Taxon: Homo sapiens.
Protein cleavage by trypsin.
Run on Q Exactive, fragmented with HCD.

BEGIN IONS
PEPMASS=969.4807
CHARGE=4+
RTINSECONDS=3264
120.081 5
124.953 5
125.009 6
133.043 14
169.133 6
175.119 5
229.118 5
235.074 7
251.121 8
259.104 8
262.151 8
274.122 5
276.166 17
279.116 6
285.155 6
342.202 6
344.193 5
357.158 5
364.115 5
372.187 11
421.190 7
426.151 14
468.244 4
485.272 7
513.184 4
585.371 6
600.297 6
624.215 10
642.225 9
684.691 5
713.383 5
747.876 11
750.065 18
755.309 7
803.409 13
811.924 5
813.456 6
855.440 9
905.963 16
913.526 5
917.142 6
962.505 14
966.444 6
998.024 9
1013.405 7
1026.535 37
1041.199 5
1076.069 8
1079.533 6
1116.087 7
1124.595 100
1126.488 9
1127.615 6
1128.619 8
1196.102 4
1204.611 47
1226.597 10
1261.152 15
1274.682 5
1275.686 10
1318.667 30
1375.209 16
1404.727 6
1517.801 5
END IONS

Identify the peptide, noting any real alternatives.
MFM(ox)SELSGNIIDIC(cam)PVGALTSKPYAFTARPWETR
Estimated confidence: fairly confident
Other possibilities: M(ox)FMSELSGNIIDIC(cam)PVGALTSKPYAFTARPWETR - doubtful
Localization is not certain.

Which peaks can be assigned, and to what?
175.12: y1
276.17: y2
747.88: y12 2+
811.92: y13 2+
855.44: y14 2+
905.96: y15 2+
962.51: y16 2+
998.02: y17 2+
1026.54: y18 2+
684.69: y18 3+
1076.07: y19 2+
1124.60: y20 2+
750.07: y20 3+
1204.61: y21 2+
803.41: y21 3+
1261.15: y22 2+
1318.67: y23 2+
1375.21: y24 2+
917.14: y24 3+
279.12: b2
426.15: b3
513.18: b4
642.23: b5
755.31: b6
1013.41: b9
1126.49: b10
1116.09: y20-NH3 2+
1196.10: y21-NH3 2+
624.22: b5-H2O
251.12: a2
229.12: int(ID)
235.07: int(M(ox)S)
259.10: int(SGN)
274.12: int(IC(cam))
285.16: int(GNI)
342.20: int(IID)
357.16: int(C(cam)PV)
364.12: int(M(ox)SE)
372.19: int(LSGN)
120.08: Imm-F
133.04: Imm-C(cam)
Likely also present: FLC(cam)LEFSQVNNPLISR, charge 2, m/z 969.00; its peaks: y2 262.15, b3 421.19, y5 585.37, y7 813.46, y10 1127.62, y11 1274.68